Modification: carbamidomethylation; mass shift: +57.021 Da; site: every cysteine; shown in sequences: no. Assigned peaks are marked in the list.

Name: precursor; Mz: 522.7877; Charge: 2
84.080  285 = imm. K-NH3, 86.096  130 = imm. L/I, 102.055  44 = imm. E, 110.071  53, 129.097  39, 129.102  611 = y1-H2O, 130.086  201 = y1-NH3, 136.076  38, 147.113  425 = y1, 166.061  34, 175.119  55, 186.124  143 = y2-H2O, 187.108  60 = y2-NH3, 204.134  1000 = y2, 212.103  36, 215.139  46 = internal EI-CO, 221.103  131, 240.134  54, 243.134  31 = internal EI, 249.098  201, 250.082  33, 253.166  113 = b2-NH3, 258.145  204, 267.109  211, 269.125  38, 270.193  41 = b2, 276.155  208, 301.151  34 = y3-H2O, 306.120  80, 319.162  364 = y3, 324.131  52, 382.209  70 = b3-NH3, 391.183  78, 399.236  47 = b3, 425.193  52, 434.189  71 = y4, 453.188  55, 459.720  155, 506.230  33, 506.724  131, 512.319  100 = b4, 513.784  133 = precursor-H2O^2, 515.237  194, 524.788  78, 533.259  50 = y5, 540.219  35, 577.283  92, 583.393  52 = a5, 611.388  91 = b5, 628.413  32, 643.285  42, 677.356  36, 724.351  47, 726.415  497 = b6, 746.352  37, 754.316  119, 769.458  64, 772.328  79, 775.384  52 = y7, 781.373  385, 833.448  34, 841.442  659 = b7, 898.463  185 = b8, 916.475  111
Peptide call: IREIVDDGK
Confidence: confident, 99%
Molecular formula: C44H77N13O16
Precursor error: -0.3 ppm
Bonds covered: 7 of 8
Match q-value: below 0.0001
Observed mass: 1043.561 Da
Residues whose order the peaks leave open: I1-R2

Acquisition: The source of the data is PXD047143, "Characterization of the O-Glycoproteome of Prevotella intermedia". Sample from Prevotella intermedia ATCC 25611 = DSM 20706. Enzyme: trypsin. Data acquired on Orbitrap Fusion Lumos.